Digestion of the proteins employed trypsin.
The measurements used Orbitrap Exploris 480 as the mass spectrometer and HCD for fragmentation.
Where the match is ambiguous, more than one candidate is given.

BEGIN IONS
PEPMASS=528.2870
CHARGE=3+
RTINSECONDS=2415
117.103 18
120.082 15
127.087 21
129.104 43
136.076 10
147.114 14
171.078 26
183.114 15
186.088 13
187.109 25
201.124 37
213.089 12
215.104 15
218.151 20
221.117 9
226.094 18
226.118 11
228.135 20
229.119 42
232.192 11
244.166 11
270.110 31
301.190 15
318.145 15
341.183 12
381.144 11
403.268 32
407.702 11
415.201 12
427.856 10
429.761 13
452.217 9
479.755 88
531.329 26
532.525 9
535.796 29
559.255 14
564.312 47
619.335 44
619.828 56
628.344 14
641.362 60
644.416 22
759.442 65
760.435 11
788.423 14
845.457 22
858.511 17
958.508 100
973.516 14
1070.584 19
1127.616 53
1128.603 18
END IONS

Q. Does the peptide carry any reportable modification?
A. None.

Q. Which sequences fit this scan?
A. IDVQGPDVDIQGKAK (prob. 99%)

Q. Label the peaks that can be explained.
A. y1-H2O+ (129.104), y1+ (147.114), int(QG) (186.088), int(DV-CO) (187.109), a2+ (201.124), int(PD) (213.089), int(DV) (215.104), y2+ (218.151), int(VQ) (228.135), b2+ (229.119), int(GPD) (270.110), y4+ (403.268), y8++ (429.761), y5+ (531.329), y10++ (535.796), y11++ (564.312), y12-H2O++ (619.335), y12-NH3++ (619.828), y12++ (628.344), y6+ (644.416), y7+ (759.442), y8+ (858.511), y9+ (973.516), y10+ (1070.584), y11+ (1127.616)

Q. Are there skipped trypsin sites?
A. The count is 1, after K13.

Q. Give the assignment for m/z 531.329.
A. Peak at m/z 531.329, assigned y5+: the last 5 residues (QGKAK), charge 1+.

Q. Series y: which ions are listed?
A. y1, y2, y4, y5, y6, y7, y8, y9, y10, y11 and y12.